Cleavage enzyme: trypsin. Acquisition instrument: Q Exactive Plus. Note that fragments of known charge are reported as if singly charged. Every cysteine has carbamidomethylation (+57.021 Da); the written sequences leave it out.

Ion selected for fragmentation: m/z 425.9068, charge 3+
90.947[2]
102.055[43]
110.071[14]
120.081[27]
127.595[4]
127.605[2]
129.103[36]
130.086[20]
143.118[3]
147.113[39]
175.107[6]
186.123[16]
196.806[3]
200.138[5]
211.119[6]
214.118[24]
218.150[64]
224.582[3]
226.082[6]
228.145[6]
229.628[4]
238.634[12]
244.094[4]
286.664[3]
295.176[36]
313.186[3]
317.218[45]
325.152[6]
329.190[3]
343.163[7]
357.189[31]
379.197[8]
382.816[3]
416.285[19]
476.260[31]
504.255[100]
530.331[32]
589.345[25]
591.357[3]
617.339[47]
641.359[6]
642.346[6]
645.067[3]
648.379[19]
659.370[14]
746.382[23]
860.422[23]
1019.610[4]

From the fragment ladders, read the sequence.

Precursor m/z = 425.9068, charge = 3+, neutral mass = 1274.699 Da.

Beginning at water plus a proton (19.018), read the y ions from the C-terminus:
y1 147.113: +128.095 = K
y2 218.150: +71.037 = A
y3 317.218: +99.068 = V
y4 416.285: +99.067 = V
y5 530.331: +114.046 = N
y6 659.370: +129.039 = E
Final y -> MH+: 616.34 = a gap that this step does not resolve

The b-ion series, read from the N-terminus, with a start of 1.007 (one proton):
b2 228.145: +227.138 = a gap that fits A + R, or L/I + N, or Q + V (order open)
b3 357.189: +129.044 = E
b4 504.255: +147.066 = F
b5 617.339: +113.084 = L/I
b6 746.382: +129.043 = E
b7 860.422: +114.040 = N

Reading, N- to C-terminus: (227.138 Da)EFLENVVAK (unresolved stretches are given as masses). Read L as L or I.

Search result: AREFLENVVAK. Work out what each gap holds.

- AR: calculated 227.138, observed 227.138
Peptide mass: 1274.698 Da (calculated).

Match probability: 99%
Fragment annotation: 102.055: immonium E; 120.081: immonium F; 129.103: y_1-18; 130.086: y_1-17; 147.113: y_1; 186.123: internal-NV-28; 200.138: y_2-18; 211.119: b_2-17; 214.118: internal-NV; 218.150: y_2; 226.082: internal-EN-18; 228.145: b_2; 244.094: internal-EN; 313.186: internal-NVV; 317.218: y_3; 325.152: internal-ENV-18; 329.190: a_3; 343.163: internal-ENV; 357.189: b_3; 416.285: y_4; 476.260: a_4; 504.255: b_4; 530.331: y_5; 589.345: a_5; 617.339: b_5; 641.359: y_6-18; 642.346: y_6-17; 659.370: y_6; 746.382: b_6; 860.422: b_7